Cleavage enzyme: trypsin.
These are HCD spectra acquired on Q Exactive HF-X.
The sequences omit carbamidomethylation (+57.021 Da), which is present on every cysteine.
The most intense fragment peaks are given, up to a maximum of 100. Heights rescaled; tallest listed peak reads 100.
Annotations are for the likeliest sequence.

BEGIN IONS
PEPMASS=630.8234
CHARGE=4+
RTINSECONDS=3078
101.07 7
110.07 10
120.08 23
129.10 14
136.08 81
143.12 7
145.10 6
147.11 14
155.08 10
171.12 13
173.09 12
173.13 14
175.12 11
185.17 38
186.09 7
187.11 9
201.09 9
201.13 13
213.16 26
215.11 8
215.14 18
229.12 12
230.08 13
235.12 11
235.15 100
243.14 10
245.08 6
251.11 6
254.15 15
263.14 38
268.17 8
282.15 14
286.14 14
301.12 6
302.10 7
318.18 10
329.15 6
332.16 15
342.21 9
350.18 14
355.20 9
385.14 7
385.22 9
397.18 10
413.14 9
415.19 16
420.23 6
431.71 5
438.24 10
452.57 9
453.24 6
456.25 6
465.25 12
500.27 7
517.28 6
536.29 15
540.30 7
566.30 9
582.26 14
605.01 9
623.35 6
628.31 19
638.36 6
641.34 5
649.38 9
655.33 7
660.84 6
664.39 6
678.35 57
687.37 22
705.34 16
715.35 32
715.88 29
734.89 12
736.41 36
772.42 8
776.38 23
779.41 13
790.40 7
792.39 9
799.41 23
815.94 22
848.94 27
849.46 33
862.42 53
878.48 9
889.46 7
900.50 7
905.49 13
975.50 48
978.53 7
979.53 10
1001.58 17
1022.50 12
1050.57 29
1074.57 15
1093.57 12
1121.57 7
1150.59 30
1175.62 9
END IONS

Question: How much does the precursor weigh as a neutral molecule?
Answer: Using (m/z − 1.00728) × 4, the mass is 2519.264 Da.

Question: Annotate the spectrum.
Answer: y1 (175.12), y4 (540.30), y5 (655.33), y6 (792.39), y8 (1022.50), y9 (1121.57), y11++ (678.35), y11+++ (452.57), y12++ (734.89), y13++ (799.41), y14++ (848.94), y14+++ (566.30), y15++ (905.49), b3 (282.15), b4 (397.18), b6 (582.26), y13-H2O++ (790.40), a2 (155.08), a3 (254.15), Q immonium (101.07), H immonium (110.07)

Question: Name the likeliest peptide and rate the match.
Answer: [Gln->pyro-Glu]-QAVDNAEIVELPHVMVHDEVHR 99%
Probable co-eluting peptide: VYSLGPTTVIFSGADTHK/3 at m/z 631.67, with y1 (147.11), b2 (263.14), b3 (350.18), y6 (628.31), y7 (715.35), y8 (862.42), y9 (975.50), y10 (1074.57), y11 (1175.62)